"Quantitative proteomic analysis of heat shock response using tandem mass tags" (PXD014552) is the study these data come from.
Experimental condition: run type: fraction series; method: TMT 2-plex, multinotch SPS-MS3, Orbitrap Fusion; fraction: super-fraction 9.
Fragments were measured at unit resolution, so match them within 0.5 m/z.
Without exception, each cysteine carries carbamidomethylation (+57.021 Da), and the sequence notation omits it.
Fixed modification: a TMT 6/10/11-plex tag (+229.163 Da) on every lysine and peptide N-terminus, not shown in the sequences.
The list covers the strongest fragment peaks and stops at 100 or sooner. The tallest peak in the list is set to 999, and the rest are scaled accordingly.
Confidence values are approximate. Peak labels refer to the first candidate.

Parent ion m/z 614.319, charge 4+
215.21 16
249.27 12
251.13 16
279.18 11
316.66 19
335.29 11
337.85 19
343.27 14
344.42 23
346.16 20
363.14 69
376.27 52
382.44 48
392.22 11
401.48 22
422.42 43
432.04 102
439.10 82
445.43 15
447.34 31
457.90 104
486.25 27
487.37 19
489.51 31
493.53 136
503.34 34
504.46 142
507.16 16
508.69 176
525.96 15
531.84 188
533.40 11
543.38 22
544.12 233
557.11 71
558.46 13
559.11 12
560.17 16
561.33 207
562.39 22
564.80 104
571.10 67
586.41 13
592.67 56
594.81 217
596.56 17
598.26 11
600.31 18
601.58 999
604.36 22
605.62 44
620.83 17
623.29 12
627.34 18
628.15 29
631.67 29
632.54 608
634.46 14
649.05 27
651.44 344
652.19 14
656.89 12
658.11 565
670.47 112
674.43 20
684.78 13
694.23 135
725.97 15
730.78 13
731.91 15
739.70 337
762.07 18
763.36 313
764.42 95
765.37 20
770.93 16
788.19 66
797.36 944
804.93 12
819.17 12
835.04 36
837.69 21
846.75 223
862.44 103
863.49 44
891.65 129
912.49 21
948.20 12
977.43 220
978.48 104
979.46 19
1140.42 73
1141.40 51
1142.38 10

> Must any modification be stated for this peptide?
No modifications to list.

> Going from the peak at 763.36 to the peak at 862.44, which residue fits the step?
The distance between the peaks is 99.08, which fits the residue mass of valine (V), 99.07.

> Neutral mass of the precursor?
Neutral mass = 4 × (m/z − 1.00728) = 2453.247 Da.

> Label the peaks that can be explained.
y4 (486.25), y5++ (422.42), y6++ (457.90), y7++ (508.69), y8++ (544.12), y9++ (601.58), y10++ (658.11), y10+++ (439.10), y11++ (739.70), y11+++ (493.53), y12+++ (531.84), y13++ (846.75), y13+++ (564.80), y15+++ (651.44), b2 (503.34), b3 (632.54), b4 (763.36), b5 (862.44), b6 (977.43), a3 (604.36), y12++ or b12-H2O++ (797.36), b4 13C (764.42), b5 13C (863.49), b6 13C (978.48)

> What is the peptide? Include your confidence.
{"ICEMVDYIDATAKSHSR": "99%"}

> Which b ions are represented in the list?
b2, b3, b4, b5 and b6.

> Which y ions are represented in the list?
y4, y5, y6, y7, y8, y9, y10, y11, y12, y13 and y15.

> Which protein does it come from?
ATP-dependent 6-phosphofructokinase subunit alpha (PFK1, P16861), residues 375 to 391.

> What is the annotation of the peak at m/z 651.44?
m/z 651.44 corresponds to y15+++, i.e. the last 15 residues (EMVDYIDATAKSHSR), charge 3+.